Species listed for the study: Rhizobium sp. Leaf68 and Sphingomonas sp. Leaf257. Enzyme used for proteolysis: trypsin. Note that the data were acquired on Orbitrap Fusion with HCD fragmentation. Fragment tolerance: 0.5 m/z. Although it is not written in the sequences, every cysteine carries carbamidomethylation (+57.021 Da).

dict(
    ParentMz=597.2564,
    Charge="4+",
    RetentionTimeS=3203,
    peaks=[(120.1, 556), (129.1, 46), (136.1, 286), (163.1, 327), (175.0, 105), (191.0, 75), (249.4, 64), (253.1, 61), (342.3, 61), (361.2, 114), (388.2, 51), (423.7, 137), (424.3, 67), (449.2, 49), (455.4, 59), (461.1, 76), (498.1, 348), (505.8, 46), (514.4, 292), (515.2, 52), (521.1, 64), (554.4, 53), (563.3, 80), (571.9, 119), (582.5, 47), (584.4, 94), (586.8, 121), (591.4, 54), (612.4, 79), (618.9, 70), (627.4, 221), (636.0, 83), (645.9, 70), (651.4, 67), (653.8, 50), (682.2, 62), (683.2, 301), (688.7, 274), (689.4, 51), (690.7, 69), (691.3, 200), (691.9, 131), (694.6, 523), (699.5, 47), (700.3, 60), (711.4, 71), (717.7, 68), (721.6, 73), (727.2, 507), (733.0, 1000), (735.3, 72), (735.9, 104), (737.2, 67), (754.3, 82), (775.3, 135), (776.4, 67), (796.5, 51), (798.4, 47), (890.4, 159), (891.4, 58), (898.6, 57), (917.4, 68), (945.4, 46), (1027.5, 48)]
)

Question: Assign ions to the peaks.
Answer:
175.0 y1 +R
361.2 y2 +W
498.1 y3 +H
612.4 y4 +N
775.3 y5 +Y
388.2 y5^2
890.4 y6 +D
1027.5 y7 +H
514.4 y7^2
571.9 y8^2 +D
636.0 y9^2 +Q
735.3 y11^2 +AQ
898.6 y13^2 +YY
694.6 y15^3 +ER
733.0 y16^3 +D
191.0 b1 +[+43.0058]-F
754.3 b5
917.4 b6 +Y
163.1 a1
691.3 y10-17^2 or y10-18^2
120.1 immonium F
136.1 immonium Y
776.4 y5 isotope
891.4 y6 isotope

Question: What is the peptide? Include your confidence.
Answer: {"[+43.0058]-FDERYYAQQDHDYNHWR": 0.85}

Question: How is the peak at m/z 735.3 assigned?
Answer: The identity of the m/z 735.3 peak is y11^2: the last 11 residues (AQQDHDYNHWR), charge 2+.